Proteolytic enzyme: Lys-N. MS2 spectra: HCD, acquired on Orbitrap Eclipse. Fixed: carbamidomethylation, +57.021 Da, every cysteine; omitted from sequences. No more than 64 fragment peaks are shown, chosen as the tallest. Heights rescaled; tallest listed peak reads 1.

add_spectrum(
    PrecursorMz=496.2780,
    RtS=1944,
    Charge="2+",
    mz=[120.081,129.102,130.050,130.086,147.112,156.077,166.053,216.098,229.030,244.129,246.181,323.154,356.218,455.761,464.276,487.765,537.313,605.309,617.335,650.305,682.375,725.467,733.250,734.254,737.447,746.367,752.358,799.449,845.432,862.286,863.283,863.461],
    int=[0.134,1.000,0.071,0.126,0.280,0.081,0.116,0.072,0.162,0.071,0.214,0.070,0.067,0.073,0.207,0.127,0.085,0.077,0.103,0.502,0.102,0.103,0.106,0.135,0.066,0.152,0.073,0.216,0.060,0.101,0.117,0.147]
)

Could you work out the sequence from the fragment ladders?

A neutral mass of 990.541 Da follows from the precursor at m/z 496.2780 with charge 2+.

From the C-terminus, the y series, with water plus one proton (19.018) as its origin:
y1 147.112: +128.094 = K
y2 246.181: +99.069 = V
y 863.461: +617.280 = residues left unassigned
Remaining mass between the last y ion and MH+: 128.09 = K

The b ions, taken from the N-terminus, build up from a proton (1.007):
b2 244.129: +243.122 = a gap consistent with D + K, or R + S
b 617.335: +373.206 = residues left unassigned
b 746.367: +129.032 = E
b 845.432: +99.065 = V
The last b ion falls 128.11 short of MH+ minus water, which corresponds to K

Across the two ladders, b 244.129 to the complement of y 863.461: 115.03 = D

That gives KD[gap 373.206]EVK; these steps do not settle the rest.

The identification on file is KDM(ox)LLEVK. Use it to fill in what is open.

373.206 Da is M(ox)LL, whose residues add up to 373.204.
The peptide's calculated mass is 990.542 Da.

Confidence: high, 99%
Fragment ions: y1 at 147.112; y2 at 246.181; y7 at 863.461; b2 at 244.129; b5 at 617.335; b6 at 746.367; b7 at 845.432; y1-18 at 129.102; y1-17 at 130.086; y7-64 at 799.449; b6-64 at 682.375; precursor-64(2+) at 464.276; precursor-17(2+) at 487.765; int(LLE) at 356.218